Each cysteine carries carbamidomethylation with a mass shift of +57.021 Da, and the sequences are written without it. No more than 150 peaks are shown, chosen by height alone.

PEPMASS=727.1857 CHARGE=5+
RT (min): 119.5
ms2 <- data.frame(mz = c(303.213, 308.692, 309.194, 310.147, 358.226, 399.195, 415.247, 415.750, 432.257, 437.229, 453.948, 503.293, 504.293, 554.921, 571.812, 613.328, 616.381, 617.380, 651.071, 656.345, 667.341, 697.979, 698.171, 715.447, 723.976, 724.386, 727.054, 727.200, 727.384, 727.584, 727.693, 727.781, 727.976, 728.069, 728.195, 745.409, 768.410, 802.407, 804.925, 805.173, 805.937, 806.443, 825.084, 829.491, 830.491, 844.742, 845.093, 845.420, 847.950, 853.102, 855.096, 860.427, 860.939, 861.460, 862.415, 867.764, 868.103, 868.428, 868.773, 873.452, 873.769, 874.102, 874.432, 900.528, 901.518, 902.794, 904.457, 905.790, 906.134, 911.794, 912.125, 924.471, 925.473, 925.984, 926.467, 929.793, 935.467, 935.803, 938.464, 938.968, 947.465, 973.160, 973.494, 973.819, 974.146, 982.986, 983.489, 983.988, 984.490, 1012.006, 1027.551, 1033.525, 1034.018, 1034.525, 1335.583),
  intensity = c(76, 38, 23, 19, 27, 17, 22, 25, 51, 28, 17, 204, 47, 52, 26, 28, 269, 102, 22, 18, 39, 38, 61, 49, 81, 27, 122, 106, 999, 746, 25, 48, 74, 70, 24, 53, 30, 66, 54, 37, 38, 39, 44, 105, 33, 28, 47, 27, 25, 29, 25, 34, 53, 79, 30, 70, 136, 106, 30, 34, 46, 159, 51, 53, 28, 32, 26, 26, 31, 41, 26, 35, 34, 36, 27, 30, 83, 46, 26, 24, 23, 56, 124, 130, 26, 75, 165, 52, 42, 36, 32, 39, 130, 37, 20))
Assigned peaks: 303.21 [y2], 432.26 [y3], 503.29 [y4], 616.38 [y5], 308.69 [y5^2], 715.45 [y6], 358.23 [y6^2], 829.49 [y7], 415.25 [y7^2], 900.53 [y8], 571.81 [b10^2], 860.43 [b15^2], 947.47 [b17^2], 844.74 [b24^3], 873.77 [b25^3], 973.16 [b28^3], 938.46 [b17-18^2], 309.19 [y5^2 iso1], 504.29 [y4 iso1], 617.38 [y5 iso1], 830.49 [y7 iso1], 938.97 [b17-18^2 iso1], 973.49 [b28^3 iso1]
Interpretation: FPTAHAFLTRPYSTESSKGPIDGASLANVIAEKR, probability 90%
Calculated monoisotopic mass: 3630.8794 Da
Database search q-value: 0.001
Measured neutral mass: 3630.892 Da

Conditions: Species listed for the study: Leishmania tarentolae and Trypanosoma cruzi cruzi. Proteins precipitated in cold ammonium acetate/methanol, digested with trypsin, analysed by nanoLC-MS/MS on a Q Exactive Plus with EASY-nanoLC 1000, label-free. Enzyme used for proteolysis: trypsin.